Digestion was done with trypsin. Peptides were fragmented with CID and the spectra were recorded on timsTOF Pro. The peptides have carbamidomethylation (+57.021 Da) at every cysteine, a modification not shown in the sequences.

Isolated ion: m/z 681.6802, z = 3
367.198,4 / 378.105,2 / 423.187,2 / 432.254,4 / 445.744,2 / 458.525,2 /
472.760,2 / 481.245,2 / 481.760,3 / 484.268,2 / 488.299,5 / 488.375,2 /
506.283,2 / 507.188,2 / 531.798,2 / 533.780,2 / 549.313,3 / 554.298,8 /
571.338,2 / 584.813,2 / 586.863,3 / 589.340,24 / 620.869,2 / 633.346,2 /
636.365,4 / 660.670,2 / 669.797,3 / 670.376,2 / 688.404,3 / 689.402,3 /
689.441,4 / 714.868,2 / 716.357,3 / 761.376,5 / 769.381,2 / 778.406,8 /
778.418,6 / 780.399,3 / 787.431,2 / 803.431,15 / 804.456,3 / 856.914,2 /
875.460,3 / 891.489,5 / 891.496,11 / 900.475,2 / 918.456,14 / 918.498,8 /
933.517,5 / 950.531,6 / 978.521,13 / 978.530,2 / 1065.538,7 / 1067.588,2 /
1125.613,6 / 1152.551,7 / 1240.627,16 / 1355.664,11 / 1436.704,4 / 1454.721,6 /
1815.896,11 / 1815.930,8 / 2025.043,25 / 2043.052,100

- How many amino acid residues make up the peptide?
  Its length is 18 residues.

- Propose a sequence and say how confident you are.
  1. NIKHNGNISFDDVTEIAR | 0.99

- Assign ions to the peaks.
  {"2043.052": "precursor", "589.340": "y5", "1240.627": "b11", "803.431": "y7", "918.456": "y8", "978.521": "b9", "1815.896": "y16", "1355.664": "b12", "554.298": "b10-H2O 2+", "778.406": "b7", "1152.551": "y10", "1065.538": "y9", "1454.721": "b13", "950.531": "a9", "891.489": "b8", "761.376": "b7-NH3", "1436.704": "y13", "688.404": "y6", "669.797": "b12-NH3 2+", "769.381": "b14-H2O 2+", "481.245": "b9-NH3 2+", "670.376": "y6-H2O"}

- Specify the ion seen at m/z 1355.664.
  The signal at m/z 1355.664 corresponds to b12, namely the first 12 residues (NIKHNGNISFDD), charge 1+.